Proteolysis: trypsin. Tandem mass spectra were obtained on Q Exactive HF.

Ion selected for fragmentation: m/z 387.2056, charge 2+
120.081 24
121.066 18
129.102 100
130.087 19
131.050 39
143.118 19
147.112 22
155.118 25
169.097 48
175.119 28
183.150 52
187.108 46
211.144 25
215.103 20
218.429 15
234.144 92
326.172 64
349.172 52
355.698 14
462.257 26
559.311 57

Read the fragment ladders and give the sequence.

Taking the precursor at m/z 387.2056 with its charge of 2+, we get a neutral mass of 772.397 Da.

y series, reading in from the C-terminus, initial value water plus a proton (19.018):
y1 147.112: +128.094 = K
y2 234.144: +87.032 = S
y3 349.172: +115.028 = D
y4 462.257: +113.085 = L/I
y5 559.311: +97.054 = P
Intact peptide (MH+) less the final y ion: 214.09 = maybe D + V; order not shown

Reading, N- to C-terminus: (214.09 Da)PLDSK (unresolved stretches are given as masses). L = Leu or Ile.

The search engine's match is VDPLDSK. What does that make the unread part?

- VD: calculated 214.095, observed 214.09
The whole peptide comes to 772.397 Da, against 772.397 measured.

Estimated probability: 99%
Annotation: 129.102 is y1-H2O; 234.144 is y2; 326.172 is internal-DPL; 559.311 is y5; 183.150 is internal-PL-CO; 349.172 is y3; 187.108 is a2; 462.257 is y4; 211.144 is internal-PL; 147.112 is y1; 215.103 is b2; 130.087 is y1-NH3